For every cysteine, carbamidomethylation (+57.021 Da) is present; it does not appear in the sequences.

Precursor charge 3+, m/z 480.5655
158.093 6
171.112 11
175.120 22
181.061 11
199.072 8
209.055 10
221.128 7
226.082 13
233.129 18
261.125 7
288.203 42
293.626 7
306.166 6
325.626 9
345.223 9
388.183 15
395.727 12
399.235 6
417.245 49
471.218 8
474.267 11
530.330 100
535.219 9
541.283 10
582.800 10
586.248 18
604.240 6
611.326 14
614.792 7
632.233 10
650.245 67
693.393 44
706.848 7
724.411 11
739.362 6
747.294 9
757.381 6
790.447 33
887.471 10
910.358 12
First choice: KSDGM(+15.99)DPYIELR - 99%
Error: -1.1 ppm; Bonds covered: 8 of 11; Protein match: Chemokine subfamily B Cys-X-Cys (Ppbp, Q9EQI5); Stretches of unproven order: K1-G4
Annotation:
  158.093 y1-NH3
  175.120 y1
  233.129 internal PY-CO
  261.125 internal PY
  288.203 y2
  325.626 b6++
  388.183 b4
  395.727 y6++
  399.235 y3-H2O
  417.245 y3
  471.218 b5-CH4SO
  530.330 y4
  535.219 b5
  586.248 b6-CH4SO
  632.233 b6-H2O
  650.245 b6
  693.393 y5
  747.294 b7
  790.447 y6
  910.358 b8

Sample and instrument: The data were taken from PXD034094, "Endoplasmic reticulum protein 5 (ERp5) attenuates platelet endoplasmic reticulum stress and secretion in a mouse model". Material from Mus musculus was analysed. Experimental condition: genotype: wild type; material: platelet releasate; treatment: thrombin 0.5 U/ml; time: 5 min; sex: male. The protein sample was treated with trypsin for digestion. Spectra were recorded on Q Exactive HF using HCD fragmentation.